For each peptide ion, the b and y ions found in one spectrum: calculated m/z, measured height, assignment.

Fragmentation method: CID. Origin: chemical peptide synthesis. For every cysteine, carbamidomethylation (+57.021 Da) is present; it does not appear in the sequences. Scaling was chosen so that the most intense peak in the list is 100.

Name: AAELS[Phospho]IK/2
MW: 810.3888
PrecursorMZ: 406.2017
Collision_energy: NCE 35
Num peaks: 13
143.081 56 b2
147.113 7 y1
260.197 5 y2
270.643 23 y4++
272.124 18 b3
335.165 16 y5++
370.683 11 y6++
385.208 14 b4
427.195 24 y3
540.279 39 y4
665.291 11 b6
669.322 100 y5
740.359 12 y6

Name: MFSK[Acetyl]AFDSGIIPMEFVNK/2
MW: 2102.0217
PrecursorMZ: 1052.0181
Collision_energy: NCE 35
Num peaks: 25
360.224 1 y3
507.293 5 y4
607.291 3 b5
636.335 3 y5
754.359 2 b6
767.376 1 y6
864.428 100 y7
869.386 7 b7
912.964 1 y16++
956.418 3 b8
977.512 32 y8
978.965 4 b17++
1013.440 3 b9
1090.597 5 y9
1126.524 15 b10
1147.618 9 y10
1234.650 9 y11
1239.608 37 b11
1349.677 10 y12
1467.701 1 b13
1496.745 7 y13
1567.782 5 y14
1596.744 2 b14
1743.812 1 b15
1842.880 2 b16

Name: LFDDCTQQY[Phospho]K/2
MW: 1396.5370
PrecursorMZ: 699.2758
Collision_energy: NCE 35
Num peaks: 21
261.160 17 b2
374.157 3 y5++
376.187 11 b3
390.142 27 y2
454.173 21 y6++
491.214 16 b4
511.686 11 y7++
518.201 20 y3
569.200 29 y8++
642.734 85 y9++
646.260 35 y4
651.244 25 b5
747.307 27 y5
752.292 5 b6
880.351 12 b7
907.338 21 y6
1008.409 12 b8
1022.365 37 y7
1137.392 100 y8
1251.439 13 b9
1284.460 2 y9

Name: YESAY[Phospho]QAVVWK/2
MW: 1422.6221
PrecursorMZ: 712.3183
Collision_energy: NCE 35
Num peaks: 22
293.113 25 b2
333.192 34 y2
365.716 1 y6++
380.145 7 b3
432.261 46 y3
451.182 2 b4
522.749 3 y8++
531.329 15 y4
566.265 66 y9++
602.366 12 y5
630.787 5 y10++
694.212 48 b5
730.425 12 y6
822.271 3 b6
893.308 7 b7
973.454 30 y7
992.376 28 b8
1044.491 23 y8
1091.444 27 b9
1131.523 100 y9
1260.566 3 y10
1277.524 14 b10

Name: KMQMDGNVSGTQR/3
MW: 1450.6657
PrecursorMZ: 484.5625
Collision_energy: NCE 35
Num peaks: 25
175.119 1 y1
231.127 2 y4++
274.643 20 y5++
303.178 4 y2
324.177 8 y6++
388.201 2 b3
403.170 7 b7++
404.225 8 y3
409.709 2 y8++
452.704 100 b8++
461.247 49 y4
467.223 10 y9++
496.220 34 b9++
519.242 3 b4
524.731 5 b10++
532.743 2 y10++
548.279 98 y5
575.255 4 b11++
634.269 4 b5
639.284 2 b12++
647.347 4 y6
662.293 1 y12++
691.290 3 b6
805.333 29 b7
904.402 16 b8

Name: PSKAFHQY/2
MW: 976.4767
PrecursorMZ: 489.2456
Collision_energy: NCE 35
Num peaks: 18
182.081 5 y1
185.092 8 b2
266.150 3 b5++
310.140 15 y2
313.187 10 b3
334.679 4 b6++
384.224 12 b4
397.203 16 y6++
398.709 100 b7++
440.719 17 y7++
447.199 22 y3
531.293 10 b5
594.267 13 y4
665.304 27 y5
668.352 43 b6
793.399 17 y6
796.410 3 b7
880.431 13 y7

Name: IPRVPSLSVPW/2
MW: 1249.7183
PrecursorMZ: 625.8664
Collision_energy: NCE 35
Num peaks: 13
205.097 3 y1
302.150 82 y2
401.218 2 y3
466.314 5 b4
475.295 3 b9++
523.821 6 b10++
563.366 1 b5
569.324 3 y10++
601.334 1 y5
763.482 2 b7
785.419 1 y7
850.515 2 b8
949.583 100 b9